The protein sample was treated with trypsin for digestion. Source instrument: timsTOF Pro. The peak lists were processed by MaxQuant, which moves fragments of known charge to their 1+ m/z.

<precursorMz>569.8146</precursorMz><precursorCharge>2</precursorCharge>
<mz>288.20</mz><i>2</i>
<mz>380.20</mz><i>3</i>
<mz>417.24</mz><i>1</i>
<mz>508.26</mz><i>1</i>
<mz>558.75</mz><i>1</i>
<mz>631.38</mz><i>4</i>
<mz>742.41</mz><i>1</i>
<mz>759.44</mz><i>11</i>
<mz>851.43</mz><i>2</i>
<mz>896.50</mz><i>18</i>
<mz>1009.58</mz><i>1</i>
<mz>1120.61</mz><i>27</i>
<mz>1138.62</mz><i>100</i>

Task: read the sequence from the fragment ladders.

In neutral form, the 2+ precursor at m/z 569.8146 has a mass of 1137.615 Da.

y series, read from the C-terminus, starting from water plus a proton (19.018):
y2 288.20: +269.18 = tentatively L/I + R, order unknown
y3 417.24: +129.04 = E
y(n) 631.38: +214.14 = tentatively L/I + T, order unknown
y(n) 759.44: +128.06 = Q
y(n) 896.50: +137.06 = H
y(n) 1009.58: +113.08 = L/I
From the end of the y ladder to the whole peptide (MH+): 129.04 = E

b series, reading in from the N-terminus, initial value a proton (1.007):
b(n) 380.20: +379.19 = an open gap
b(n) 508.26: +128.06 = Q
b(n) 851.43: +343.17 = an open gap
Last b ion to whole peptide (MH+, less water): 269.18 = tentatively L/I + R, order unknown

What the steps support is ELHQ[gap 214.14]E[gap 269.18]; they leave the rest open. Read L as L or I.

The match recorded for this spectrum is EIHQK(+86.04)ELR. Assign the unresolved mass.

K(+86.04) weighs 214.132, for the gap of 214.14.
LR weighs 269.185, for the gap of 269.18.
Calculated mass 1137.614 Da; observed 1137.615 Da.

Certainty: 90%
Identified fragments: {"y2": 288.20, "b3": 380.20, "y3": 417.24, "b4": 508.26, "y4": 631.38, "y5-NH3": 742.41, "y5": 759.44, "b6": 851.43, "y6": 896.50, "y7": 1009.58, "parent": 1138.62}